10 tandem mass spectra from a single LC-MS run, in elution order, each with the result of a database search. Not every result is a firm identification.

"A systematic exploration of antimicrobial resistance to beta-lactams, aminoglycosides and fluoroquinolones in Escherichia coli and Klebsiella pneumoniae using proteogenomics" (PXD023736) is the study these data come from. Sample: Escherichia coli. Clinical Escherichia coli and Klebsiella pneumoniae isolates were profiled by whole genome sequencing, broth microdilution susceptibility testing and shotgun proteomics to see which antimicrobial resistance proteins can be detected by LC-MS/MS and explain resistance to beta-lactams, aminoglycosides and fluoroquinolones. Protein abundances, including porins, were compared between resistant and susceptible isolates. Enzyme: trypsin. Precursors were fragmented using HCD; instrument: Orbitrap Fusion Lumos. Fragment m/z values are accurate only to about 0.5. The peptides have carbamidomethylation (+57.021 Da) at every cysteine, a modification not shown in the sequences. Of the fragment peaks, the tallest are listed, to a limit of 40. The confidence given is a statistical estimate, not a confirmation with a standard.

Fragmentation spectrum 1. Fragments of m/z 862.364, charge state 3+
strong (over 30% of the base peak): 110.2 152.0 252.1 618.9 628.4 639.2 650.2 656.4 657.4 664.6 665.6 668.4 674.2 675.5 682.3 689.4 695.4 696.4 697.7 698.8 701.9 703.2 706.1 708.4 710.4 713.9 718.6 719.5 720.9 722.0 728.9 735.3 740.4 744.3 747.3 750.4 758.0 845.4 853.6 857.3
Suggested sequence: HNEANGEENRDGTNNNYSNNHGK
P(correct): 60%
Peak assignments: 656.4: y(6)+; 674.2: y(18)+++; 252.1: b(2)+ +HN; 110.2: imm H

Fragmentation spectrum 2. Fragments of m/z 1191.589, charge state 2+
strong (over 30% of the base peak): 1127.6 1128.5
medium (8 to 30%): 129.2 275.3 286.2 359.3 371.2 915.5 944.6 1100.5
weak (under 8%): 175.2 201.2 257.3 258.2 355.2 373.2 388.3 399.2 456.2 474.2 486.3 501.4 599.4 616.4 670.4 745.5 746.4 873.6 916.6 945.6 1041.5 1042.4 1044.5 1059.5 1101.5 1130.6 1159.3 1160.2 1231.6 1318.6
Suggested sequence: IGDISTSNEM(ox)STADAKEDLIKK
P(correct): 99%
Mods: oxidation on M10; Calculated monoisotopic mass: 2381.1632 Da; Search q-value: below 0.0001; Protein match: Uncharacterized protein YahO (yahO, P75694); Protein's organism: Escherichia coli
Peak assignments: 275.3: y(2)+ +KK; 388.3: y(3)+ +I; 501.4: y(4)+ +L; 616.4: y(5)+ +D; 745.5: y(6)+ +E; 873.6: y(7)+ +K; 944.6: y(8)+ +A; 1059.5: y(9)+ +D; 1130.6: y(10)+ +A; 1231.6: y(11)+ +T; 1318.6: y(12)+ +S; 286.2: b(3)+ +IGD; 399.2: b(4)+ +I; 486.3: b(5)+ +S; 129.2: y(1)-H2O+; 257.3: y(2)-H2O+; 599.4: y(5)-NH3+; 371.2: a(4)+; 945.6: y(8)+ 13C

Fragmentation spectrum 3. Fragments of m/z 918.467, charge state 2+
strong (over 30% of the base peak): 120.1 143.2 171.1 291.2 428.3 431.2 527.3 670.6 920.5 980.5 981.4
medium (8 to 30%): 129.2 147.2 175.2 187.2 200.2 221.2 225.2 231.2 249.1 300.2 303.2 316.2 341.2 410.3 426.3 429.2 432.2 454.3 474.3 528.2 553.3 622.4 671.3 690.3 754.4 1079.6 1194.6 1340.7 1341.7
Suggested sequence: FTFTPPQGVTVDDQRK
P(correct): 90%
Mods: none; Calculated monoisotopic mass: 1834.9214 Da; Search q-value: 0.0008; Protein match: Outer-membrane lipoprotein carrier protein (lolA, P61318); Protein's organism: Escherichia coli
Peak assignments: 147.2: y(1)+ +K; 303.2: y(2)+ +R; 431.2: y(3)+ +Q; 670.6: y(12)++; 249.1: b(2)+ +FT; 129.2: y(1)-H2O+; 231.2: b(2)-H2O+; 221.2: a(2)+; 432.2: y(3)+ 13C

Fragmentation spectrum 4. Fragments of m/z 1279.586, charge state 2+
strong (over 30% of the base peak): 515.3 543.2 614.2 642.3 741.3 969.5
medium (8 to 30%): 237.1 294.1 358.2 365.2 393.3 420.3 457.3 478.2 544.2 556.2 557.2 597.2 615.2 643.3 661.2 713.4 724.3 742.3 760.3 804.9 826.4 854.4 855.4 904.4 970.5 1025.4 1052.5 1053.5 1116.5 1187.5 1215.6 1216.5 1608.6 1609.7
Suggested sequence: M(ox)CGLVM(ox)LLPHGYEGQGPEHSSAR
P(correct): 90%
Mods: oxidation on M1 and oxidation on M6; Calculated monoisotopic mass: 2557.1512 Da; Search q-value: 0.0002; Protein match: 2-oxoglutarate dehydrogenase E1 component (sucA, P0AFG5); Protein's organism: Escherichia coli
Peak assignments: 420.3: y(4)+; 557.2: y(5)+ +H; 1025.4: y(10)+; 1608.6: y(15)+; 804.9: y(15)++; 365.2: b(3)+ +M(ox)CG; 478.2: b(4)+ +L; 724.3: b(6)+ +VM(ox); 1609.7: y(15)+ 13C

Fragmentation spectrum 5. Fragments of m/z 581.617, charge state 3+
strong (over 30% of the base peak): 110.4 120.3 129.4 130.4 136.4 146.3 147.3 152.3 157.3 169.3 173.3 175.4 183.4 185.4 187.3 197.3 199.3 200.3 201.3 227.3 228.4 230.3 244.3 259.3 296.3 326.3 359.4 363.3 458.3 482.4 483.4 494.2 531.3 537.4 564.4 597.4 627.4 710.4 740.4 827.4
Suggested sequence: INDLDADEFLDHVAR
P(correct): 99%
Mods: none; Calculated monoisotopic mass: 1741.8271 Da; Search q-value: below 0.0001; Protein match: Endo-type membrane-bound lytic murein transglycosylase A (emtA, Q8XDJ7); Protein's organism: Escherichia coli
Peak assignments: 175.4: y(1)+ +R; 482.4: y(4)+ +HVA; 597.4: y(5)+ +D; 710.4: y(6)+ +L; 494.2: y(8)++ +EF; 157.3: y(1)-H2O+; 228.4: b(2)+ or y(2)-H2O+; 110.4: imm H; 120.3: imm F

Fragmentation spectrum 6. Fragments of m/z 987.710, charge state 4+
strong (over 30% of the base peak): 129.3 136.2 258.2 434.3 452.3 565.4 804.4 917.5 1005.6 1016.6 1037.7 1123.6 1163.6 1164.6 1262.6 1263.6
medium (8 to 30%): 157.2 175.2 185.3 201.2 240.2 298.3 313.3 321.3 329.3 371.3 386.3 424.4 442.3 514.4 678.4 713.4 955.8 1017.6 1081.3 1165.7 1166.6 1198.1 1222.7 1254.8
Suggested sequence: AIQEAEAYPGPSLIIAYSPCEEHGYDLALSHDQM(ox)R
P(correct): 90%
Mods: oxidation on M34; Calculated monoisotopic mass: 3946.8142 Da; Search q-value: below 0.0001; Protein match: Probable pyruvate-flavodoxin oxidoreductase (ydbK, P52647); Protein's organism: Escherichia coli
Peak assignments: 175.2: y(1)+ +R; 565.4: y(4)+ +DQM(ox); 1037.7: y(17)++; 1081.3: y(18)++ +S; 1198.1: y(20)++ +AY; 1254.8: y(21)++ +I; 185.3: b(2)+ +AI; 313.3: b(3)+ +Q; 442.3: b(4)+ +E; 713.4: b(7)+ +AEA; 424.4: b(4)-H2O+; 157.2: a(2)+ or y(1)-H2O+; 136.2: imm Y

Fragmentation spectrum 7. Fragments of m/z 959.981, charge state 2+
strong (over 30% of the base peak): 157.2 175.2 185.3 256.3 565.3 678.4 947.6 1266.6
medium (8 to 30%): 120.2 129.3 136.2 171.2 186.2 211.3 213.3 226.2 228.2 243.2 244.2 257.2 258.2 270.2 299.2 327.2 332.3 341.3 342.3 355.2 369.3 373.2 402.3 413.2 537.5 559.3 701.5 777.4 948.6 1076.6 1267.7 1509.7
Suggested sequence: ALAIFGDTGPCDAALDLAK
P(correct): 90%
Mods: only the fixed ones; Calculated monoisotopic mass: 1917.9506 Da; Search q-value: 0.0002; Protein match: Ribonuclease BN (rbn, Q8XCZ0); Protein's organism: Escherichia coli
Peak assignments: 559.3: y(5)+; 701.5: y(7)+ +AA; 537.5: y(10)++ +PCD; 185.3: b(2)+ +AL; 256.3: b(3)+ +A; 369.3: b(4)+ +I; 157.2: a(2)+; 228.2: a(3)+; 341.3: a(4)+; 120.2: imm F

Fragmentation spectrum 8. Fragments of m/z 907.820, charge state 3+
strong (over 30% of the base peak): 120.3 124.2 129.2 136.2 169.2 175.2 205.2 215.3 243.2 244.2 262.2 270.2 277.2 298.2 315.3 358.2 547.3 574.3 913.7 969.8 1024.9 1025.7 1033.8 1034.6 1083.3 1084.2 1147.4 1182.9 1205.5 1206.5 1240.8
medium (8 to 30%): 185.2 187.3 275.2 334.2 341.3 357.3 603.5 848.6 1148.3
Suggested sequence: LEDAQVQLENNRLEQELVLLAQR
P(correct): 90%
Mods: none; Calculated monoisotopic mass: 2720.4457 Da; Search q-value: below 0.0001; Protein match: Endoribonuclease YicC (yicC, P23839); Protein's organism: Escherichia coli
Peak assignments: 175.2: y(1)+ +R; 848.6: y(14)++; 969.8: y(16)++ +LE; 1033.8: y(17)++ +Q; 1083.3: y(18)++ +V; 1147.4: y(19)++ +Q; 1182.9: y(20)++ +A; 243.2: b(2)+ +LE; 358.2: b(3)+ +D; 357.3: y(3)-NH3+; 215.3: a(2)+ or b(4)++; 341.3: y(6)-H2O++ or b(3)-NH3+; 603.5: y(15)-NH3+++ or y(15)-H2O+++

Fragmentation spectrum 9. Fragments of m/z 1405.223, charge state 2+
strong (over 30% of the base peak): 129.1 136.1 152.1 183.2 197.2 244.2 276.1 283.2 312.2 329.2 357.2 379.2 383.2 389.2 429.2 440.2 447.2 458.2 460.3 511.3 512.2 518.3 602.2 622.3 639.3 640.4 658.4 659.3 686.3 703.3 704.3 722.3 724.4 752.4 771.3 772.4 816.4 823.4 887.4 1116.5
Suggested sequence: KAM(ox)LQDIATLTGGTVISEEIGM(ox)ELEK
P(correct): 90%
Mods: oxidation on M3 and oxidation on M22; Calculated monoisotopic mass: 2808.4137 Da; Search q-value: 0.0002; Protein match: Chaperonin GroEL (groEL, P0A6F7); Protein's organism: Escherichia coli
Peak assignments: 276.1: y(2)+ +EK; 389.2: y(3)+ +L; 518.3: y(4)+ +E; 722.3: y(6)+ +GM(ox); 460.3: b(4)+; 703.3: b(6)+ +QD; 816.4: b(7)+ +I; 887.4: b(8)+ +A; 129.1: y(1)-H2O+; 329.2: b(3)-H2O+; 686.3: b(6)-NH3+

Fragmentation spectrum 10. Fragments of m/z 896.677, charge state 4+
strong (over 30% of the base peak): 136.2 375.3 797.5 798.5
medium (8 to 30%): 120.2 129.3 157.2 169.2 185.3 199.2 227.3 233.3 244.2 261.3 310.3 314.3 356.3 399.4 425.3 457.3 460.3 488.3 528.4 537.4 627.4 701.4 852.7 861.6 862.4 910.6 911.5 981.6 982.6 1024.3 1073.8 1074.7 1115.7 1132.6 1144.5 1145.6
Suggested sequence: DKNVAVFDTAFHQTM(ox)PEESYLYALPYNLYK
P(correct): 90%
Mods: oxidation on M15; Calculated monoisotopic mass: 3582.7017 Da; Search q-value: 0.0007; Protein match: Acetate kinase (ackA, P0A6A5); Protein's organism: Escherichia coli
Peak assignments: 310.3: y(2)+ +YK; 537.4: y(4)+ +NL; 797.5: y(6)+ +PY; 399.4: y(6)++; 910.6: y(7)+ +L; 981.6: y(8)+ +A; 1144.5: y(9)+ +Y; 244.2: b(2)+ +DK; 457.3: b(4)+ +NV; 528.4: b(5)+ +A; 627.4: b(6)+ +V; 314.3: b(6)++; 861.6: b(15)++; 120.2: imm F; 136.2: imm Y; 798.5: y(6)+ 13C; 911.5: y(7)+ 13C; 982.6: y(8)+ 13C